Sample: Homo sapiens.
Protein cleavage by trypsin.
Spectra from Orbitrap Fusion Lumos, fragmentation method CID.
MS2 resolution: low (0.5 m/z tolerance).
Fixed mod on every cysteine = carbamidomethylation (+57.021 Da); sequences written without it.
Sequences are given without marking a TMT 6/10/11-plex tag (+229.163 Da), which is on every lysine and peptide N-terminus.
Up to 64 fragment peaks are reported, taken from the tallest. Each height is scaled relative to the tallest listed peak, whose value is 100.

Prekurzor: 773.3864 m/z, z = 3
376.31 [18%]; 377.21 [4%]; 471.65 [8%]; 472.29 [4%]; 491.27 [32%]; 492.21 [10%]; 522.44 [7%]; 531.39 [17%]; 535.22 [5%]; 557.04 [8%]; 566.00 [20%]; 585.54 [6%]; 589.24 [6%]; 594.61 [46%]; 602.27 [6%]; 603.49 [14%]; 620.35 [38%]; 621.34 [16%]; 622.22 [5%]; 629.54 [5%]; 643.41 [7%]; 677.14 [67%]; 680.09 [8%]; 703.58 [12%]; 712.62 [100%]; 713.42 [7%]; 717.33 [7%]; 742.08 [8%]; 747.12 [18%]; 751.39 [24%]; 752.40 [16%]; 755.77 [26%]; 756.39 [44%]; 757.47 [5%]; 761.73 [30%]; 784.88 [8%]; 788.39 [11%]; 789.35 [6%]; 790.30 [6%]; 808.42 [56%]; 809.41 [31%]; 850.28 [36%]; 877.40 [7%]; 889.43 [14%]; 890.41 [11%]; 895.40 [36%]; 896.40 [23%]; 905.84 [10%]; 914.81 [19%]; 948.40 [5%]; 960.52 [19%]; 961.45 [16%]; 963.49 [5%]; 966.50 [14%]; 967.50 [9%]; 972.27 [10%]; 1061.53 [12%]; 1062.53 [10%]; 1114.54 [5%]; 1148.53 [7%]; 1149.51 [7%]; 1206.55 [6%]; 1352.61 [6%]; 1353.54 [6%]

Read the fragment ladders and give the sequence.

Charge 3+ and m/z 773.3864 put the neutral mass of the precursor at 2317.137 Da.

y ladder as read from the C-terminus, with water plus a proton (19.018) as the base:
y1 376.31: +357.29 = K(+229.16)
y2 491.27: +114.96 = D
y3 620.35: +129.08 = E
y4 751.39: +131.04 = M
y5 808.42: +57.03 = G
y6 895.40: +86.98 = S
y7 966.50: +71.10 = A
Going from the last y ion to the whole peptide (MH+): 1351.64 = a gap, left open

b series (read from the N-terminus; start 1.007, a proton):
b(n) 589.24: +588.23 = a gap, left open
b(n) 717.33: +128.09 = Q
b(n) 788.39: +71.06 = A
b(n) 889.43: +101.04 = T
b(n) 960.52: +71.09 = A
b(n) 1061.53: +101.01 = T
b(n) 1148.53: +87.00 = S
b(n) 1352.61: +204.08 = a gap that may be F + G, or G + M(+15.99) (this step gives no order)

From these steps alone: [gap 588.23]QATATS[gap 204.08]ASGMEDK.

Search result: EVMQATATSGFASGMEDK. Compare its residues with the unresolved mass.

588.23: (tmt)-EVM, 588.314 by calculation
204.08: GF, 204.090 by calculation
Calculated mass 2317.134 Da; observed 2317.137 Da.

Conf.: almost certain
Peak annotations: 376.31 = y1; 377.21 = y1+i; 491.27 = y2; 492.21 = y2+i; 531.39 = b8²⁺; 566.00 = b9-H2O²⁺; 589.24 = b3; 594.61 = b10-H2O²⁺; 602.27 = y3-H2O; 603.49 = b10²⁺; 620.35 = y3; 621.34 = y3+i; 629.54 = y10²⁺; 677.14 = b11²⁺; 680.09 = y11²⁺; 703.58 = b12-H2O²⁺; 712.62 = b12²⁺; 717.33 = b4; 747.12 = b13-H2O²⁺; 751.39 = y4; 755.77 = b13²⁺; 784.88 = b14²⁺; 788.39 = b5; 789.35 = b5+i; 808.42 = y5; 809.41 = y5+i; 850.28 = b15²⁺; 877.40 = y6-H2O; 889.43 = b6; 895.40 = y6; 896.40 = y6+i; 914.81 = b16²⁺; 948.40 = y7-H2O; 960.52 = b7; 966.50 = y7; 967.50 = y7+i; 1061.53 = b8; 1062.53 = b8+i; 1148.53 = b9; 1352.61 = b11; 1353.54 = b11+i